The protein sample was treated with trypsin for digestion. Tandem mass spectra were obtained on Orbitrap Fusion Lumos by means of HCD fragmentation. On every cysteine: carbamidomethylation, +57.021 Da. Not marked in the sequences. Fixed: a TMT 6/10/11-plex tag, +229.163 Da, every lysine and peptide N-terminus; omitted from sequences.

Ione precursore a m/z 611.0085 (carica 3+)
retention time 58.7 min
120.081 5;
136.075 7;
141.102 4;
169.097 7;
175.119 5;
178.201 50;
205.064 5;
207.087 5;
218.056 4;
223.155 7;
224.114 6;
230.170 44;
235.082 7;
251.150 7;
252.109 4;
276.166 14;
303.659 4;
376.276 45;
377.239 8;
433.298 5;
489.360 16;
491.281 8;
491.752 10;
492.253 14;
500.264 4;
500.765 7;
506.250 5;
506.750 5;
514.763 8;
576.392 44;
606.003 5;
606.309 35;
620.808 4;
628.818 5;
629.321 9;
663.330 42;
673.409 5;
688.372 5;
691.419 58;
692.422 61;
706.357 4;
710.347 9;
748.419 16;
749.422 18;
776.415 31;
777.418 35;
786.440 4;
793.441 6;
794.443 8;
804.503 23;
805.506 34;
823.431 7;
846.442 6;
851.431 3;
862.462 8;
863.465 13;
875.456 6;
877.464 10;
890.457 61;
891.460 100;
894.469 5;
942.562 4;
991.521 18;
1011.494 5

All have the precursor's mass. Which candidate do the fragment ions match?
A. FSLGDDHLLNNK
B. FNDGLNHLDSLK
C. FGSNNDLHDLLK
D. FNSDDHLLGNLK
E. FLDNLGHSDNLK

FNDGLNHLDSLK, choice B. Matches (b and y ions) = 2 for A, 11 for B, 3 for C, 4 for D and 3 for E.

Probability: 0.99
Peaks accounted for: [(120.081, "imm(F)"), (230.170, "whole tag"), (376.276, "y1"), (377.239, "b1"), (489.360, "y2"), (491.281, "b2"), (576.392, "y3"), (606.309, "b3"), (663.330, "b4"), (673.409, "y4-H2O"), (691.419, "y4"), (748.419, "a5"), (776.415, "b5"), (804.503, "y5"), (862.462, "a6"), (890.457, "b6")]